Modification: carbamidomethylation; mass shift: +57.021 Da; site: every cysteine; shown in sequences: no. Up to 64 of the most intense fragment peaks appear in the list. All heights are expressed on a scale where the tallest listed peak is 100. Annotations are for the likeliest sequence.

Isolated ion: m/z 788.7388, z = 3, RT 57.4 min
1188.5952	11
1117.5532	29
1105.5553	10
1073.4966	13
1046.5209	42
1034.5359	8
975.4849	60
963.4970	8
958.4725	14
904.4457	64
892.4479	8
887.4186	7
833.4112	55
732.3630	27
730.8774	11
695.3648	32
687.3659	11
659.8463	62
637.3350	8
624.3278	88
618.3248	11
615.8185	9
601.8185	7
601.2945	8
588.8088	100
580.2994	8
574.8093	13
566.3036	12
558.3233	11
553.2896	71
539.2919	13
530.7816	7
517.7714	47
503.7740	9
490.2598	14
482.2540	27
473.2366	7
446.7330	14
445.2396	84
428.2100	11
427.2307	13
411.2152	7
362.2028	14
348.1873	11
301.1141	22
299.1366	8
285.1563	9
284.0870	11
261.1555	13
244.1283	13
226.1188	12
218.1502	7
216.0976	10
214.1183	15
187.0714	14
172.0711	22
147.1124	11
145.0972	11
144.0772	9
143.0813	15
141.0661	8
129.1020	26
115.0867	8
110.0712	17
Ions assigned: 147.1124 = y1+ +K; 218.1502 = y2+ +A; 362.2028 = y4+ +GS; 490.2598 = y5+ +Q; 618.3248 = y6+ +Q; 732.3630 = y7+ +N; 833.4112 = y8+ +T; 904.4457 = y9+ +A; 975.4849 = y10+ +A; 1046.5209 = y11+ +A; 1117.5532 = y12+ +A; 1188.5952 = y13+ +A; 244.1283 = b2+ +DK; 411.2152 = b7++; 446.7330 = b8++ +A; 963.4970 = b9+ +A; 482.2540 = b9++; 1034.5359 = b10+ +A; 517.7714 = b10++; 553.2896 = b11++ +A; 588.8088 = b12++ +A; 624.3278 = b13++ +A; 659.8463 = b14++ +A; 695.3648 = b15++ +A; 730.8774 = b16++ +A; 129.1020 = y1-H2O+; 473.2366 = y5-NH3+; 601.2945 = y6-NH3+; 887.4186 = y9-NH3+; 226.1188 = b2-H2O+; 580.2994 = b12-NH3++; 615.8185 = b13-NH3++; 115.0867 = int AA-CO; 143.0813 = int AA; 214.1183 = int AAA; 216.0976 = int TN; 285.1563 = int AAAA; 110.0712 = immonium H
Possible identities:
- DKLAQQHAAAAAAAAAATNQQGSAK: 0.99
PTMs: none; Elemental formula: C97H162N34O35; Explained intensity: 72%

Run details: The analysed material came from Mus musculus. Conditions of this sample: strain: Flp-In T-REx 293; material: cells; genotype: TBLR1 knockout; treatment: bait: wild-type TBLR1-mCherry. The protease used was trypsin. Fragmentation method: HCD.